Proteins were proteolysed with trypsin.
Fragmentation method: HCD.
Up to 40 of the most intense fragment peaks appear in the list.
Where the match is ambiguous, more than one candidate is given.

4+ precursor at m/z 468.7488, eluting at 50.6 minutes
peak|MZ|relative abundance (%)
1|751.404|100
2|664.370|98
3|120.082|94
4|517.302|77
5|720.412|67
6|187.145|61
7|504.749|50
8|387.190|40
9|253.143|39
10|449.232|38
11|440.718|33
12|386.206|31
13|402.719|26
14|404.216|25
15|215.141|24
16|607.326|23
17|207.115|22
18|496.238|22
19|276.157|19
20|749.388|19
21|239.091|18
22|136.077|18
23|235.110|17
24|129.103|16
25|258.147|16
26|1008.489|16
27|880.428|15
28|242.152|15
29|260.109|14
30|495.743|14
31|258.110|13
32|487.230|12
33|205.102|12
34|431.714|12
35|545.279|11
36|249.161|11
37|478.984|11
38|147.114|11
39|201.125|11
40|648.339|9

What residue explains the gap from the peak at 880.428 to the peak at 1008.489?
The peaks are 128.061 apart, matching glutamine (Q) with residue mass 128.059.

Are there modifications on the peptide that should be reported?
No.

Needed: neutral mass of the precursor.
Neutral mass: 1870.966 Da; formula: (m/z − 1.00728) × 4.

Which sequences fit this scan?
KKEDFTMQISFLQEK
Est. probability: 0.99
Other candidates: -

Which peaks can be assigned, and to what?
m/z 120.08: F immonium
m/z 129.10: b2²⁺
m/z 147.11: y1
m/z 201.13: internal-IS
m/z 207.12: internal-SF-CO
m/z 235.11: internal-SF
m/z 242.15: internal-QI
m/z 258.11: internal-QE
m/z 258.15: y2-H2O
m/z 260.11: internal-MQ
m/z 276.16: y2
m/z 386.21: y3-H2O
m/z 387.19: y3-NH3
m/z 404.22: y3
m/z 431.71: b7-H2O²⁺
m/z 440.72: b7²⁺
m/z 495.74: b8-H2O²⁺
m/z 496.24: b8-NH3²⁺
m/z 504.75: b8²⁺
m/z 517.30: y4
m/z 648.34: b5
m/z 664.37: y5
m/z 749.39: b6
m/z 751.40: y6
m/z 880.43: b7
m/z 1008.49: b8